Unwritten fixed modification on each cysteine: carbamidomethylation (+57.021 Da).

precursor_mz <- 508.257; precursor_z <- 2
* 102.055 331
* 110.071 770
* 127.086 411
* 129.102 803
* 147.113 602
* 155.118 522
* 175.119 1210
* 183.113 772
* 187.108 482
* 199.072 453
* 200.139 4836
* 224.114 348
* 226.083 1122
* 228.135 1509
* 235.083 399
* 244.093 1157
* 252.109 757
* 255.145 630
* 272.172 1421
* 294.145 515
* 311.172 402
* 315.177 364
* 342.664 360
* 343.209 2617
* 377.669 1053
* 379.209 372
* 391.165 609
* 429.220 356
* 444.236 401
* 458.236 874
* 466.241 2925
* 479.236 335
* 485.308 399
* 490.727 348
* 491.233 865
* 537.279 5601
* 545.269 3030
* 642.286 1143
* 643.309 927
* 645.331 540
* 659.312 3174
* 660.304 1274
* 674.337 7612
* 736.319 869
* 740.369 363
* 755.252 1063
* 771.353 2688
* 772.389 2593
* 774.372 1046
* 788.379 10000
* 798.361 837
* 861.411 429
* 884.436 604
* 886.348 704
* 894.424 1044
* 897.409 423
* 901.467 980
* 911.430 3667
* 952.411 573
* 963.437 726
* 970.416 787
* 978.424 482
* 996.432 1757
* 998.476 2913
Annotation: 175.119 = y_1 +R, 379.209 = y_3 +FG, 466.241 = y_4 +S, 537.279 = y_5 +A, 674.337 = y_6 +H, 788.379 = y_7 +N, 901.467 = y_8 +I, 228.135 = b_2 +NI, 479.236 = b_4 +NH, 771.353 = y_7-NH3, 884.436 = y_8-NH3, 200.139 = a_2, 224.114 = int NH-CO, 252.109 = int NH, 110.071 = immonium H
Putative peptide: NINHASFGR
Conf.: near certain
Chemical formula: C43H66N16O13
Share of listed intensity explained: 45%
Bond coverage: 7 of 8
Measured neutral mass: 1014.499 Da

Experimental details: Conditions of this sample: organism: Cuerna striata; material: spermatostyles (pooled from several males); extract: SDS-PAGE gel slice, in-gel tryptic digest; fraction: gel slice 3. Enzyme: trypsin. The instrument used was Orbitrap Fusion Lumos.